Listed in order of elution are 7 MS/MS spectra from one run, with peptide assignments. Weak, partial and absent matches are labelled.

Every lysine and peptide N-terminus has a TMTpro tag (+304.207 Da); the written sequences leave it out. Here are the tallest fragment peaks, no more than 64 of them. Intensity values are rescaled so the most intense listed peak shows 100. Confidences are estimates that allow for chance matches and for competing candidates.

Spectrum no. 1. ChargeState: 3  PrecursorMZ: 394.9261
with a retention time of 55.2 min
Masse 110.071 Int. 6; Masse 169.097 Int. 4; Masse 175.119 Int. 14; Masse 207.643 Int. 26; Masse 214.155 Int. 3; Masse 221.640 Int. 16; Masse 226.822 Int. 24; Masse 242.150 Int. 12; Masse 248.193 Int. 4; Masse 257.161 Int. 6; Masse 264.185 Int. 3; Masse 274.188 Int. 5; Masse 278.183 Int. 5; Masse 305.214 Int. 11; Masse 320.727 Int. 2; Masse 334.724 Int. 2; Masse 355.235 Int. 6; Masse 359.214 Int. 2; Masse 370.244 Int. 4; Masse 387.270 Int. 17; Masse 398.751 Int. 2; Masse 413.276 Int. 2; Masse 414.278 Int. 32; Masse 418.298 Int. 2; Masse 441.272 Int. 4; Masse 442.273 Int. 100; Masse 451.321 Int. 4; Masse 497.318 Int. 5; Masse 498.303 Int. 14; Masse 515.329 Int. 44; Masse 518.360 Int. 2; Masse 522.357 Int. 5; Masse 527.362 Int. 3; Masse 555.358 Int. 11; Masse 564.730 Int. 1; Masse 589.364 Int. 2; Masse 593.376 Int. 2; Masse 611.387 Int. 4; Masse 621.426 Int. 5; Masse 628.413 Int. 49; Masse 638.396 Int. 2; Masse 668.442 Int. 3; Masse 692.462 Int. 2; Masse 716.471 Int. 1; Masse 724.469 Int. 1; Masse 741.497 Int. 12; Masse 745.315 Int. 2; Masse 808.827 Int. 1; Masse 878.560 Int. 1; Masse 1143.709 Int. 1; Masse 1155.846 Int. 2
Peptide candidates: {"HILQIVR": "50%", "HLLQIVR": "50%"}
Mass alone cannot separate the I and L versions.
Assigned peaks (top candidate): 110.071 -> imm(H) | 175.119 -> y1 | 214.155 -> internal LQ-CO | 221.640 -> b1++ | 242.150 -> internal LQ | 257.161 -> y2-NH3 | 274.188 -> y2 | 278.183 -> b2++ | 305.214 -> cleaved tag | 334.724 -> b3++ | 355.235 -> internal ILQ | 370.244 -> y3-NH3 | 387.270 -> y3 | 398.751 -> b4++ | 414.278 -> a1 | 442.273 -> b1 | 497.318 -> y4-H2O | 498.303 -> y4-NH3 | 515.329 -> y4 | 527.362 -> a2 | 555.358 -> b2 | 611.387 -> y5-NH3 | 628.413 -> y5 | 668.442 -> b3 | 724.469 -> y6-NH3 | 741.497 -> y6

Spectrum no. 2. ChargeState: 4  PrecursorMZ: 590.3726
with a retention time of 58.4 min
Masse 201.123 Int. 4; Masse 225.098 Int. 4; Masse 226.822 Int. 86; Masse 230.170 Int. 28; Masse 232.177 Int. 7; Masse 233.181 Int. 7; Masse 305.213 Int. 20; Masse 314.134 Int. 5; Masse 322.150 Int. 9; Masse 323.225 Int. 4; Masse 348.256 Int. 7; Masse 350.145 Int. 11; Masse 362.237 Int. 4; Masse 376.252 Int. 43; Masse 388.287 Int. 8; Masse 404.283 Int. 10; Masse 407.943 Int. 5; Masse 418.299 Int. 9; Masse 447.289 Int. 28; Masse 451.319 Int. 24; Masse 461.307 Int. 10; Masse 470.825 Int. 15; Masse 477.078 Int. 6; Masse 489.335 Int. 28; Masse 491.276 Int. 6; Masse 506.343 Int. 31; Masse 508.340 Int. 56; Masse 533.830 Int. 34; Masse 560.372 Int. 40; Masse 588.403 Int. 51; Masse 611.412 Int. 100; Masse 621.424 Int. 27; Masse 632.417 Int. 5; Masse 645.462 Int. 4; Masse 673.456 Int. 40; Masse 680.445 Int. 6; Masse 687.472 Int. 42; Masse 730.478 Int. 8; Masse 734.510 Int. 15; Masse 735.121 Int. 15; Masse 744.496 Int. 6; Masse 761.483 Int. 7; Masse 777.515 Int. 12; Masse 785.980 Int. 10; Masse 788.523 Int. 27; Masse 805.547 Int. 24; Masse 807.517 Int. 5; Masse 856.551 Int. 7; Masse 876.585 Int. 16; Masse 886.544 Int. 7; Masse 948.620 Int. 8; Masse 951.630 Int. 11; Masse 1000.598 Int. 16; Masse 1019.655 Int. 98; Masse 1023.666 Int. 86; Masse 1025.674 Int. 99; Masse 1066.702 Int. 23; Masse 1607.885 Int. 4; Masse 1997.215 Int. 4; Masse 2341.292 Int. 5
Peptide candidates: {"AIVVTPDHPLAGKK": "95%"}
Modifications: only the fixed ones | Chemical formula: C90[13C]21H187N21[15N]6O27 | Calculated mass: 2357.4616 Da | Explained intensity: 33% | Cleavages seen: 10 of 13
Assigned peaks: 305.213 -> cleaved tag | 314.134 -> internal TPD | 348.256 -> a1 | 350.145 -> internal PDH | 376.252 -> b1 | 407.943 -> y6+++ | 451.319 -> y1 | 470.825 -> y3++ | 489.335 -> b2 | 506.343 -> y4++ | 588.403 -> b3 | 611.412 -> y6++ | 687.472 -> b4 | 785.980 -> y9++ | 788.523 -> b5 | 1000.598 -> b7

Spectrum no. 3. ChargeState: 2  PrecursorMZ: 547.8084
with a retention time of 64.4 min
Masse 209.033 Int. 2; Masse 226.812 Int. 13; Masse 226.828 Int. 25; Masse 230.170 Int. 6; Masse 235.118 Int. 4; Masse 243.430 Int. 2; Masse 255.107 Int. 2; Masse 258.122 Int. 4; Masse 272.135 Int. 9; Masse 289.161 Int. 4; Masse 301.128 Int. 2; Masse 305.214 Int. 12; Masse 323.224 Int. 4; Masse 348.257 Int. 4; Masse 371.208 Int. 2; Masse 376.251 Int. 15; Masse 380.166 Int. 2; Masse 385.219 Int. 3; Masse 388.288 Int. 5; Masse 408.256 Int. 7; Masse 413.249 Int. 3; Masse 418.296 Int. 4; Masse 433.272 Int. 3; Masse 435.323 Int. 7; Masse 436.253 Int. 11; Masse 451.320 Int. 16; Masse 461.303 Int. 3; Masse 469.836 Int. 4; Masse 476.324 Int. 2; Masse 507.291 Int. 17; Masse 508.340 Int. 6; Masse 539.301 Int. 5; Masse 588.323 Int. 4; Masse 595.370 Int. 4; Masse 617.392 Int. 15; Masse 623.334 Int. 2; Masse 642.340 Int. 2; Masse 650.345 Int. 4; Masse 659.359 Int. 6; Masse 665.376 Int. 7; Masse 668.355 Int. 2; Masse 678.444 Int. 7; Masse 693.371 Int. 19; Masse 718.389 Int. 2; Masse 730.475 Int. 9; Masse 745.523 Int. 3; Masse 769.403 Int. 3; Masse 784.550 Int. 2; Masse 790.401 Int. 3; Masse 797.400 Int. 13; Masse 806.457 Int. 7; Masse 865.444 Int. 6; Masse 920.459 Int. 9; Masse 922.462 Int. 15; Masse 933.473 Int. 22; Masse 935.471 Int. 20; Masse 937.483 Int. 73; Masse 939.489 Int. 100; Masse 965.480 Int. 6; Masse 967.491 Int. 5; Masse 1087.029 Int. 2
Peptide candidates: {"MALWGGR": "55%", "MAWLGGR": "15%", "something else": "30%"}
Two adjacent residues could be the other way round.
Assigned peaks (top candidate): 272.135 -> y3-NH3 | 289.161 -> y3 | 305.214 -> cleaved tag | 408.256 -> a1 | 436.253 -> b1 | 507.291 -> b2 | 588.323 -> y5 | 642.340 -> y6-NH3 | 659.359 -> y6 | 806.457 -> b4

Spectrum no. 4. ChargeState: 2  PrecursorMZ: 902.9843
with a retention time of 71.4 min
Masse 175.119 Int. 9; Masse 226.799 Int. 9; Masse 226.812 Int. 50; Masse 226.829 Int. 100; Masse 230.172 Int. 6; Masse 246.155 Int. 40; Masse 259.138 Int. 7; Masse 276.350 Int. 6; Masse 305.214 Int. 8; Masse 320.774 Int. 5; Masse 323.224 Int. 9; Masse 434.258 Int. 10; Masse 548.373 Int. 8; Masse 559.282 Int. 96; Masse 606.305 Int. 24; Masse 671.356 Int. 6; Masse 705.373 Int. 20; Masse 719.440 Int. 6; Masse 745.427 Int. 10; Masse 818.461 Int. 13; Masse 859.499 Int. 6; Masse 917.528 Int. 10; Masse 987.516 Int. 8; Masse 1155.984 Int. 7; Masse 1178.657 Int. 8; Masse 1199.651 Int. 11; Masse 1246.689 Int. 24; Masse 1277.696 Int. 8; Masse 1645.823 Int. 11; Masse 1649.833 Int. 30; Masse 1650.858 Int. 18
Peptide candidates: {"EGDVLVTLDPTDAR": "99%"}
Modifications: only the fixed ones | Chemical formula: C71[13C]7H130N18[15N]2O28 | Calculated mass: 1803.9539 Da | Explained intensity: 47% | Cleavages seen: 8 of 13
Assigned peaks: 175.119 -> y1 | 246.155 -> y2 | 305.214 -> cleaved tag | 434.258 -> b1 | 559.282 -> y5 | 606.305 -> b3 | 705.373 -> b4 | 818.461 -> b5 | 917.528 -> b6 | 987.516 -> y9 | 1199.651 -> y11 | 1246.689 -> b9

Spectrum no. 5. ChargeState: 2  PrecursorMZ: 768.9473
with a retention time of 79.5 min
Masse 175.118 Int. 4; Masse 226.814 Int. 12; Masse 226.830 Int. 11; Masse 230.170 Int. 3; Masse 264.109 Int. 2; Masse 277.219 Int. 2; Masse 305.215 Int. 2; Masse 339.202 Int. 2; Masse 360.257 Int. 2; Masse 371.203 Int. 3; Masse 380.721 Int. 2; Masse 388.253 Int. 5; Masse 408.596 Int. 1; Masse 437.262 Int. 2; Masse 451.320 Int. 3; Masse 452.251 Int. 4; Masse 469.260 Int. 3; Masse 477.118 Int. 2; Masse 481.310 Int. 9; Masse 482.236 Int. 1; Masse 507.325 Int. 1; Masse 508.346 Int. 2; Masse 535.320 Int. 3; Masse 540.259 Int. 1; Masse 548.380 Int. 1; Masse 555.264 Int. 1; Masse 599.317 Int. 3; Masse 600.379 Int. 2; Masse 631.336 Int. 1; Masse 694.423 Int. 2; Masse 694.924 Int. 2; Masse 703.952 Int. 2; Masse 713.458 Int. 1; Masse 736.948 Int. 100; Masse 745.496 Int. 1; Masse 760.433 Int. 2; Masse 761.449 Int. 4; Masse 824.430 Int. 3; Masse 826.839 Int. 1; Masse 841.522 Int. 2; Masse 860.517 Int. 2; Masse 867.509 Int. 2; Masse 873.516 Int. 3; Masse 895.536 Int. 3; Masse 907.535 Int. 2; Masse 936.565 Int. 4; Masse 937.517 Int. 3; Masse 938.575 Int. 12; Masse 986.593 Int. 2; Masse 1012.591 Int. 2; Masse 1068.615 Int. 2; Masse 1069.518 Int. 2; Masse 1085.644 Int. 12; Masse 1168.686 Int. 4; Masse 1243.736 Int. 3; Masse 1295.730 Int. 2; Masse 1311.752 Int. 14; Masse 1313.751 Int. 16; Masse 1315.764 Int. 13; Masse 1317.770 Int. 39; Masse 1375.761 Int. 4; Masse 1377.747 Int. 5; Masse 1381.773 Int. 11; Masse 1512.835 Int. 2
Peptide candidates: {"M(ox)FPQILVNVR": "90%"}
Modifications: oxidation on M1 | Chemical formula: C64[13C]7H118N16[15N]2O17S | Calculated mass: 1535.8819 Da | Explained intensity: 44% | Cleavages seen: 6 of 9
Assigned peaks: 175.118 -> y1 | 305.215 -> cleaved tag | 371.203 -> y3-NH3 | 452.251 -> b1 | 535.320 -> b2-CH4SO | 599.317 -> b2 | 600.379 -> y5 | 713.458 -> y6 | 736.948 -> precursor-CH4SO++ | 760.433 -> precursor-NH3++ | 824.430 -> b4 | 841.522 -> y7 | 873.516 -> b5-CH4SO | 937.517 -> b5 | 938.575 -> y8 | 986.593 -> b6-CH4SO | 1068.615 -> y9-NH3 | 1085.644 -> y9

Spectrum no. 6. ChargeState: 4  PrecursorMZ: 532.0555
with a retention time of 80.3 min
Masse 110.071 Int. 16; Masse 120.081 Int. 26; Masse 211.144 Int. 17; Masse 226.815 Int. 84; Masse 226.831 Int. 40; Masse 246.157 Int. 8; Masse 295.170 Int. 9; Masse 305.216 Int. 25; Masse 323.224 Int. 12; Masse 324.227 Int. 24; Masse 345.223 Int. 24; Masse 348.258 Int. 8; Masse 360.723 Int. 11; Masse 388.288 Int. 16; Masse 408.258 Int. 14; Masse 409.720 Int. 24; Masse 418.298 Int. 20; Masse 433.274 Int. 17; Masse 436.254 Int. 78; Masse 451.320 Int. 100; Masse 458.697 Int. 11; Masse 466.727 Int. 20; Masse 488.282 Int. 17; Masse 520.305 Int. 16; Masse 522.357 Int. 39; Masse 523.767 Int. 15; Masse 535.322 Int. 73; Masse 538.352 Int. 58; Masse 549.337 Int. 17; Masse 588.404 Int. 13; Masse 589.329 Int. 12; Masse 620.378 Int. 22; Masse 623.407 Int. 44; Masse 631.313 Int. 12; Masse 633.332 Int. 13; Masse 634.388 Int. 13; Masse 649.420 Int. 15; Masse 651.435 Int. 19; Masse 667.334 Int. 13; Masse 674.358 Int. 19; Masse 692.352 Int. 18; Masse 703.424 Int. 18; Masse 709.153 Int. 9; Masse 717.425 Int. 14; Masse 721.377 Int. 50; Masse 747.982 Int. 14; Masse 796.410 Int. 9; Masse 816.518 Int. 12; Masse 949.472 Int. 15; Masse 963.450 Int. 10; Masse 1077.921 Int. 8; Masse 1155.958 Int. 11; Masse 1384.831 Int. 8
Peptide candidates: {"SQSNPMPIIMVTAK": "90%"}
Modifications: only the fixed ones | Chemical formula: C81[13C]14H163N19[15N]4O26S2 | Calculated mass: 2124.1932 Da | Explained intensity: 26% | Cleavages seen: 6 of 13
Assigned peaks: 305.216 -> cleaved tag | 324.227 -> internal PII | 451.320 -> y1 | 520.305 -> b2 | 522.357 -> y2 | 589.329 -> b3-H2O | 623.407 -> y3 | 721.377 -> b4 | 949.472 -> b6

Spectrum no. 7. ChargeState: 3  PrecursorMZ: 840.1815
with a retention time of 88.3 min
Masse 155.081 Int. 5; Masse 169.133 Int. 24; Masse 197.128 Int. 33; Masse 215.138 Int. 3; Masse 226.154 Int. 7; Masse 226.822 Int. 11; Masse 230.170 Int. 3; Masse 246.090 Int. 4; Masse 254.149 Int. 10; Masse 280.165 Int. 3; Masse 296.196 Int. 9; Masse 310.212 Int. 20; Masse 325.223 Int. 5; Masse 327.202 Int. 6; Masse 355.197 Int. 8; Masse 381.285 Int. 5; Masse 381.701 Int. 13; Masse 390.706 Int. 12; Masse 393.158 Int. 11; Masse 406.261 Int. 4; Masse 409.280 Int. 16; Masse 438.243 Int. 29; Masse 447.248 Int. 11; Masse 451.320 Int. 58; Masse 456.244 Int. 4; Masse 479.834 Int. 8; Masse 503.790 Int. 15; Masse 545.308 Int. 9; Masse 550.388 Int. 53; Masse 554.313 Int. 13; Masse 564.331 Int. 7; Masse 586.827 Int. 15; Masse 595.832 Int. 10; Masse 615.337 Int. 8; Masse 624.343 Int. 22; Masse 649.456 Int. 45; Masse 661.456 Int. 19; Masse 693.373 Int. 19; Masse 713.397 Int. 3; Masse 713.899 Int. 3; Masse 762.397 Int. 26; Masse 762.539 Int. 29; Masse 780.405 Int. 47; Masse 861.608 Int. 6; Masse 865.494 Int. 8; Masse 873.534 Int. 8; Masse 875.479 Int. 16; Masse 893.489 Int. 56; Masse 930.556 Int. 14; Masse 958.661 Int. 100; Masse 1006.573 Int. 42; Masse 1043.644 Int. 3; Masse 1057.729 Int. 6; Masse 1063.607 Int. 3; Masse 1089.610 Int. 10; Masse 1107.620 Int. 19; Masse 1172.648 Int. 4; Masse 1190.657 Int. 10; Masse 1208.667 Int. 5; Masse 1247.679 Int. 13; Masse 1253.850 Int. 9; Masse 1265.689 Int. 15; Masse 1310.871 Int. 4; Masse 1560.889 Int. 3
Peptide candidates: {"TSAESILTTGPVVPVIVVK": "99%"}
Modifications: only the fixed ones | Chemical formula: C103[13C]14H202N22[15N]4O33 | Calculated mass: 2517.5279 Da | Explained intensity: 73% | Cleavages seen: 16 of 18
Assigned peaks: 155.081 -> internal GP | 169.133 -> internal PV-CO | 197.128 -> internal PV | 215.138 -> internal LT | 254.149 -> internal GPV | 296.196 -> internal PVV | 310.212 -> internal PVI | 355.197 -> internal TGPV | 406.261 -> b1 | 409.280 -> internal VPVI | 451.320 -> y1 | 479.834 -> y6++ | 550.388 -> y2 | 564.331 -> b3 | 649.456 -> y3 | 693.373 -> b4 | 762.397 -> b5-H2O | 762.539 -> y4 | 780.405 -> b5 | 861.608 -> y5 | 865.494 -> a6 | 875.479 -> b6-H2O | 893.489 -> b6 | 958.661 -> y6 | 1006.573 -> b7 | 1057.729 -> y7 | 1089.610 -> b8-H2O | 1107.620 -> b8 | 1190.657 -> b9-H2O | 1208.667 -> b9 | 1247.679 -> b10-H2O | 1253.850 -> y9 | 1265.689 -> b10 | 1310.871 -> y10 | 1560.889 -> b13

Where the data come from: Digestion was done with trypsin. Instrument: Orbitrap Fusion Lumos.